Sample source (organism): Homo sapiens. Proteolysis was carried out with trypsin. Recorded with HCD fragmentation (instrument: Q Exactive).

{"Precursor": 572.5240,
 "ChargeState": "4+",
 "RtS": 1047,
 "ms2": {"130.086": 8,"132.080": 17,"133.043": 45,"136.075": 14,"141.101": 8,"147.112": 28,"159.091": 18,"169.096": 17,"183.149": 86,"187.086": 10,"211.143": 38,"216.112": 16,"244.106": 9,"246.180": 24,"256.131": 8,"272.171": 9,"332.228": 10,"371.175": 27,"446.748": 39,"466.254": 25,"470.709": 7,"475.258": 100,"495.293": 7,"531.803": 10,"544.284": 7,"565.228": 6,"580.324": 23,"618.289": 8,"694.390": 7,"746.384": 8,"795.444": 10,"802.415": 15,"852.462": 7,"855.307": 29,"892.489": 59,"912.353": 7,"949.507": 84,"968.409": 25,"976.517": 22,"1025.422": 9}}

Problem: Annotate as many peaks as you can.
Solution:
ion	m/z
y(8)²⁺	475.258
int. PL-CO	183.149
y(8)	949.507
immonium C(cam)	133.043
int. PL	211.143
b(7)	855.307
y(1)	147.112
int. LC(cam)P	371.175
y(8)-H2O²⁺	466.254
b(8)	968.409
y(10)²⁺	580.324
immonium W	159.091
a(2)	216.112
immonium Y	136.075
y(6)	795.444
y(9)²⁺	531.803
y(2)	332.228
b(2)	244.106
int. PGT	256.131
y(1)-NH3	130.086
int. PGTAQY	618.289
y(5)	694.390
y(3)	495.293
y(7)	852.462

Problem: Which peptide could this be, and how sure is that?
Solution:
1. GWGHQC(cam)ELC(cam)PLPGTAQYK(cam)K	fairly high, 90%

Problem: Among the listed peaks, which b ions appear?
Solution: b2, b7 and b8.